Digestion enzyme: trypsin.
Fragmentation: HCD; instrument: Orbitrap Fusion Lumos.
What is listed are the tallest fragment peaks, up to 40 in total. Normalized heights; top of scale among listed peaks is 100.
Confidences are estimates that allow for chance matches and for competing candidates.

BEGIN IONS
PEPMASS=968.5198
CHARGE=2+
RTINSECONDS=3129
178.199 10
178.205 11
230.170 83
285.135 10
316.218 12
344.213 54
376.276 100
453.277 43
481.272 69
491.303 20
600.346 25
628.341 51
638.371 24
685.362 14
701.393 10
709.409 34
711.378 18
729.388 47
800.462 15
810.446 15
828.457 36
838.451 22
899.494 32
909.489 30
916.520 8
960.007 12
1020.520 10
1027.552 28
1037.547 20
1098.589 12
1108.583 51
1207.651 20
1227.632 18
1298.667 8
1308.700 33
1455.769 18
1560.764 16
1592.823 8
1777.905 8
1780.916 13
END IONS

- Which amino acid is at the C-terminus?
  K = lysine.

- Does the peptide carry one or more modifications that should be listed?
  Yes: a TMT 6/10/11-plex tag on the N-terminus and a TMT 6/10/11-plex tag on K13.

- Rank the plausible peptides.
  1. [+229.1629]-NHFTVAQAEAFDK[+229.1629] | secure, 99%

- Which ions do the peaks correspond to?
  230.170 is cleaved tag; 285.135 is HF internal; 316.218 is a1; 344.213 is b1; 376.276 is y1; 453.277 is a2; 481.272 is b2; 491.303 is y2; 600.346 is a3; 628.341 is b3; 638.371 is y3; 701.393 is a4; 709.409 is y4; 711.378 is b4-18; 729.388 is b4; 800.462 is a5; 810.446 is b5-18; 828.457 is b5; 838.451 is y5; 899.494 is b6; 909.489 is y6; 960.007 is p-17(2+); 1020.520 is y7-17; 1027.552 is b7; 1037.547 is y7; 1098.589 is b8; 1108.583 is y8; 1207.651 is y9; 1227.632 is b9; 1298.667 is b10; 1308.700 is y10; 1455.769 is y11; 1560.764 is b12; 1592.823 is y12